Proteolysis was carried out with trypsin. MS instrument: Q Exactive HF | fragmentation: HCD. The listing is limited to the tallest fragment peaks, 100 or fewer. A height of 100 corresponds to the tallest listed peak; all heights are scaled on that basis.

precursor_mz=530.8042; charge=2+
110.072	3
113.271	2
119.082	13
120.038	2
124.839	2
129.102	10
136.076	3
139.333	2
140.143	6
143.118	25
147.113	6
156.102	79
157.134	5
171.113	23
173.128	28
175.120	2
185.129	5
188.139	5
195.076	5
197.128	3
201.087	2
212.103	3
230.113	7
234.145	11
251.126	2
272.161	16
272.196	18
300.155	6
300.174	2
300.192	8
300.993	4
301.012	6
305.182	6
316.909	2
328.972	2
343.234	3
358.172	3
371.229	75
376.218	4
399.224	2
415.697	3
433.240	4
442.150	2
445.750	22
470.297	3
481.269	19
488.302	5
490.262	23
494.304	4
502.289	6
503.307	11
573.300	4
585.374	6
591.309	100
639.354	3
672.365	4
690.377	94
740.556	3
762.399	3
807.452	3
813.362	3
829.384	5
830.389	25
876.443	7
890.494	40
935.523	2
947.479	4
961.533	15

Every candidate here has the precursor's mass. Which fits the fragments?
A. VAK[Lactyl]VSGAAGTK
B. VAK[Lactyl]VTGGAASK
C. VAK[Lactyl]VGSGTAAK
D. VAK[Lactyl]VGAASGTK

B, namely VAK[Lactyl]VTGGAASK.

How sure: good, 90%
Explained peaks: y7+ at 591.31 | y8+ at 690.38 | b3+ at 371.23 | y9+ at 890.49 | a2+ at 143.12 | y6+ at 490.26 | b2+ at 171.11 | y9++ at 445.75 | y10++ at 481.27 | int K[Lactyl]V-CO at 272.20 | int AK[Lactyl] at 272.16 | y10+ at 961.53 | y2+ at 234.15 | y1-H2O+ at 129.10 | int K[Lactyl]V at 300.19 | int AAS at 230.11 | y1+ at 147.11 | y3+ at 305.18 | y8-H2O+ at 672.37 | y4+ at 376.22 | y7-H2O+ at 573.30 | y5+ at 433.24 | int AAS-H2O at 212.10 | b4+ at 470.30 | a3+ at 343.23